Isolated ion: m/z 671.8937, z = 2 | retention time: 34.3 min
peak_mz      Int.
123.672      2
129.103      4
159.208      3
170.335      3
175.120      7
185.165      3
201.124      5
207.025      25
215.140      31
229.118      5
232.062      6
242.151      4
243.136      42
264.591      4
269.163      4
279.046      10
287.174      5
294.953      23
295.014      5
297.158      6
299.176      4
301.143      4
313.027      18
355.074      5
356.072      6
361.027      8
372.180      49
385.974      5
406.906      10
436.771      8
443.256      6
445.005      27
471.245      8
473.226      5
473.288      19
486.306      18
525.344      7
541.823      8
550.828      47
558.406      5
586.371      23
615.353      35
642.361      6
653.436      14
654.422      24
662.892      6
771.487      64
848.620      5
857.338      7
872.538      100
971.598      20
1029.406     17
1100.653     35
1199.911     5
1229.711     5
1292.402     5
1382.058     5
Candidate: LEEVTGKLQVAR
Confidence: very strong, 99%
Mods: none; Molecular formula: C58H103N17O19; Calculated mass: 1341.7616 Da; Precursor mass error: +8.4 ppm; Explained intensity: 67%; Protein's organism: Homo sapiens; Observed mass: 1341.773 Da; Order not shown by the fragments: G6-K7, Q9-A11
Labelled peaks: y1 at 175.120; int VT at 201.124; a2 at 215.140; int EV at 229.118; int LQ at 242.151; b2 at 243.136; int TGK-H2O at 269.163; int TGK at 287.174; int QVA at 299.176; b3 at 372.180; y8++ at 436.771; a4 at 443.256; b4 at 471.245; y4 at 473.288; y9++ at 486.306; y10-H2O++ at 541.823; y10++ at 550.828; y5 at 586.371; y11++ at 615.353; precursor-H2O++ at 662.892; y7 at 771.487; y8 at 872.538; y9 at 971.598; y10 at 1100.653; y11 at 1229.711

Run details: Sample origin: Homo sapiens. The peptides result from digestion with trypsin. Fragmentation = HCD.